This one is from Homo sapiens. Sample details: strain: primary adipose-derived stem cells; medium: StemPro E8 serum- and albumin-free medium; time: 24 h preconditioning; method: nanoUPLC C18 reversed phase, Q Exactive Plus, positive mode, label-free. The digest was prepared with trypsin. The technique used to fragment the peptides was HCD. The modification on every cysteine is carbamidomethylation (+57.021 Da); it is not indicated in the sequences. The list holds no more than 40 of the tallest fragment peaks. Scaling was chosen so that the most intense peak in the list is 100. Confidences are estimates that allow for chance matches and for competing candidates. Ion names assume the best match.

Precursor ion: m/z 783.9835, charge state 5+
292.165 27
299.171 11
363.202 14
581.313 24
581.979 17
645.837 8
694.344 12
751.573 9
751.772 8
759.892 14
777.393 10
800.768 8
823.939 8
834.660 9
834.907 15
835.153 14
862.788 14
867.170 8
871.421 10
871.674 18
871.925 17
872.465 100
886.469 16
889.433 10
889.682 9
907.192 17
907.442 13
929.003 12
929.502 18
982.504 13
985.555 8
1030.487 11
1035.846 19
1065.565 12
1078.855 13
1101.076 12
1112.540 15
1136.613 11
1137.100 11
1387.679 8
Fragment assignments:
mz,ion
292.165,b2
363.202,b3
581.313,b5
581.979,y16(3+)
645.837,y12(2+)
694.344,y13-H2O(2+)
759.892,y14(2+)
800.768,y22(3+)
823.939,y15(2+)
862.788,y24(3+)
872.465,y16(2+)
886.469,y25(3+)
929.003,y17(2+)
929.502,y17(2+) iso1
982.504,y27(3+)
985.555,y18(2+)
1035.846,y28(3+)
1065.565,y19(2+)
1078.855,y29(3+)
1101.076,y20(2+)
1112.540,y30(3+)
1387.679,y13-H2O
Sequence: YKAAFTECCQAADKAACLLPKLDELRDEGKASSAK - 99%
Modified residues: only the fixed ones
Precursor error: -3.9 ppm
Matched intensity: 65%
Protein match: Albumin (ALB, P02768)
Order taken from the database: Y1-K2, A4-F5, C9-Q10, A12-D13, K14-A15, L22-D23, E24-K35